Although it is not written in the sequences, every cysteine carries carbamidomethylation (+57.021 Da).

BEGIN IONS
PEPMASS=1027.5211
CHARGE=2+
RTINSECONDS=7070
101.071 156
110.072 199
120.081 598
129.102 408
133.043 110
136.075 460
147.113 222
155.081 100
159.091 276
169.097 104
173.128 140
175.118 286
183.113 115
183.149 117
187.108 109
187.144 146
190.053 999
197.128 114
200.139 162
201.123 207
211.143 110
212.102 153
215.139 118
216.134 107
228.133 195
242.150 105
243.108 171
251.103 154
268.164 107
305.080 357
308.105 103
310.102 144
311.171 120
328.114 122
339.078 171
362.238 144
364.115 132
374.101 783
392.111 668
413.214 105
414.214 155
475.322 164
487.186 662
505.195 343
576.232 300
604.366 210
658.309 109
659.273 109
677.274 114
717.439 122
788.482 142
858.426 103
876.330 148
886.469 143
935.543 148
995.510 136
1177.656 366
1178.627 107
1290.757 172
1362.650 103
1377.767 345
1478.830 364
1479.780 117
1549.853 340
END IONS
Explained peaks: 190.05: b1, 374.10: b3-H2O, 392.11: b3, 487.19: b4-H2O, 120.08: immonium F, 129.10: y1-H2O, 1177.66: y10, 1478.83: y13, 305.08: b2, 1377.77: y12, 505.20: b4, 1549.85: y14, 576.23: b5, 147.11: y1, 604.37: y5, 201.12: internal-SL, 228.13: internal-IN, 243.11: internal-NQ, 475.32: y4, 200.14: internal-IN-CO, 101.07: immonium Q, 935.54: y8, 362.24: y3, 788.48: y7, 173.13: internal-SL-CO, 364.12: a3, 717.44: y6, 328.11: b3-CH4SO, 183.11: internal-SL-H2O, 677.27: b6, 659.27: b6-H2O, 216.13: internal-SK
Candidate: (ac)-M(ox)DSLATSINQFALELSKK
Chance of being right: 99%
Other candidates: none close
Modified residues: acetylation on the N-terminus and oxidation on M1; Formula: C89H148N22O31S; Monoisotopic mass: 2053.0402 Da; Precursor error: -6.1 ppm; Intensity explained: 67%; Backbone bonds with an ion: 14 of 17; From protein: Serpin B10 (SERPINB10, P48595); Residues: 1-18; Measured neutral mass: 2053.028 Da

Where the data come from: The study covers Mycobacterium tuberculosis and Homo sapiens. The sample: extract: FASP tryptic digest. Digestion enzyme: trypsin. For these measurements the instrument was Q Exactive and fragmentation was done by HCD.